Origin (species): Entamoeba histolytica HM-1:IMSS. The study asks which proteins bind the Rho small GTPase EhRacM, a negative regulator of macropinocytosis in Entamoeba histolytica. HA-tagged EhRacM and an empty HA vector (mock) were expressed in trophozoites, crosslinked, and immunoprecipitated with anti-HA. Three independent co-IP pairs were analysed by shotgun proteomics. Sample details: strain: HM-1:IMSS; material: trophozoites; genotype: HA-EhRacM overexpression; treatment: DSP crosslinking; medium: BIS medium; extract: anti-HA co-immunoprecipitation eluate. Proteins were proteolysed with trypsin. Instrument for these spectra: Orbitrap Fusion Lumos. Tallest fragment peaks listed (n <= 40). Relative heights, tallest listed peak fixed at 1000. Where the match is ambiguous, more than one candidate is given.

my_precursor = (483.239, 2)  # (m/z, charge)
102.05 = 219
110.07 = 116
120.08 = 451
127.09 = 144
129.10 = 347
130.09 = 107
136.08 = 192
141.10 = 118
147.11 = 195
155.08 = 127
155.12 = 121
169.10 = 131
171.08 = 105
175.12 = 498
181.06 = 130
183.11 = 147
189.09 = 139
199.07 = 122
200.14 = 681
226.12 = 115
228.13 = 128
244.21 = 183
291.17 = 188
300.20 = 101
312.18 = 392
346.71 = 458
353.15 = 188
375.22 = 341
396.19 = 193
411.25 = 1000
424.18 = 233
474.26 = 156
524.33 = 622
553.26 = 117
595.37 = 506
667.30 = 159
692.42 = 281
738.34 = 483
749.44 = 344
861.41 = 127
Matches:
* NLANFDGSK: almost certain
Matched intensity: 29%
Annotation: y1 = 147.11, y3 = 291.17, y5 = 553.26, y6 = 667.30, y7 = 738.34, b2 = 228.13, y1-H2O = 129.10, y1-NH3 = 130.09, b4-NH3 = 396.19, a2 = 200.14, immonium F = 120.08